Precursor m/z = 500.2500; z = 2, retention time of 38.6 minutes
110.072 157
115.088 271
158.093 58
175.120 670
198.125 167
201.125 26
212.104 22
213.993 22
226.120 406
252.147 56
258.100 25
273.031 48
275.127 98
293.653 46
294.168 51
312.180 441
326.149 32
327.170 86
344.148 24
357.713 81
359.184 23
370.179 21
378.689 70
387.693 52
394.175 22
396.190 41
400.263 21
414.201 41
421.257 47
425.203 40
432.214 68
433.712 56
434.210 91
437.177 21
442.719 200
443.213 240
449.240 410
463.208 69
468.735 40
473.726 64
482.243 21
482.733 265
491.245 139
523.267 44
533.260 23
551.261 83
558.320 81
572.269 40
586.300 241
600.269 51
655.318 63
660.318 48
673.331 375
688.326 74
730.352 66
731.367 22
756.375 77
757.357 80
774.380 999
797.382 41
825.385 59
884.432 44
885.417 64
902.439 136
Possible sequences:
1. PQTSHHHR [0.99]
Elemental formula: C41H62N18O12; Calculated monoisotopic mass: 998.4795 Da; Error: +6.0 ppm; Share of listed intensity explained: 78%; Bond coverage: 7 of 7; From protein: Insulin-like 3 (INSL3, P51460); Residues: 95-102; Precursor neutral mass: 998.485 Da; Order not shown by the fragments: none
Labelled peaks: 774.380: y6, 175.120: y1, 312.180: y2, 449.240: y3, 226.120: b2, 673.331: y5, 586.300: y4, 443.213: y7-NH3++, 442.719: y7-H2O++, 198.125: a2, 110.072: immonium H, 491.245: precursor-H2O++, 902.439: y7, 275.127: int(HH), 327.170: b3, 551.261: b5, 757.357: y6-NH3, 756.375: y6-H2O, 688.326: b6, 378.689: y6-H2O++, 463.208: int(TSHH), 432.214: y3-NH3, 885.417: y7-NH3, 655.318: y5-H2O, 825.385: b7, 158.093: y1-NH3, 387.693: y6++, 294.168: y2-H2O, 293.653: y4++, 884.432: y7-H2O, 523.267: a5, 396.190: b4-H2O, 797.382: a7, 414.201: b4, 326.149: int(TSH)

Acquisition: Organism of origin: Homo sapiens. Note that fragmentation was by HCD.